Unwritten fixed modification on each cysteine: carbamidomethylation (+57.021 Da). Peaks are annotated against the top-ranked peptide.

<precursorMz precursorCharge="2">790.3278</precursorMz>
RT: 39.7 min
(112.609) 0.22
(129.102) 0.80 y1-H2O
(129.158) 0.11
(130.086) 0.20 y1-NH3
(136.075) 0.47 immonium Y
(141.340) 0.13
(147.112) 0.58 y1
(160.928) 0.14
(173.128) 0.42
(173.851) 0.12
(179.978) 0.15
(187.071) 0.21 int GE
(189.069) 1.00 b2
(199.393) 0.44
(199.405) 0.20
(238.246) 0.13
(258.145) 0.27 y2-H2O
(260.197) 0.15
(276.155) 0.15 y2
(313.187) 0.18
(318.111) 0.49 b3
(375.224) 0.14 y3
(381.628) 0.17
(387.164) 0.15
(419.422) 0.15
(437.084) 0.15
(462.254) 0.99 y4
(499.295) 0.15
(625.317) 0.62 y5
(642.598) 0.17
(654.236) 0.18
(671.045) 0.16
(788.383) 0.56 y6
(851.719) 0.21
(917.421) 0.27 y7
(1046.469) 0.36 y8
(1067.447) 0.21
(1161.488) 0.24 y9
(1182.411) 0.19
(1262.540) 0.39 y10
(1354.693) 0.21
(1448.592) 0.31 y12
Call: MGETDEEYYSVEK
Confidence in the match: very high
Not ruled out: nothing close
Formula: C67H98N14O28S
Theoretical neutral mass: 1578.6396 Da
Precursor error: +0.9 ppm
Intensity explained: 64%
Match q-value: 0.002
Specificity: one end was not made by the enzyme

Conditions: This one is from Schistosoma mansoni. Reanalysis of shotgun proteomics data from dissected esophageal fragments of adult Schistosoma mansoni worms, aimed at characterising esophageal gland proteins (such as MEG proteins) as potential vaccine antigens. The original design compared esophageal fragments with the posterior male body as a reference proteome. Sample details: material: esophageal fragment of adult worm; time: adult, 45 days after mouse infection. The digestion used trypsin. Measured on Q Exactive HF.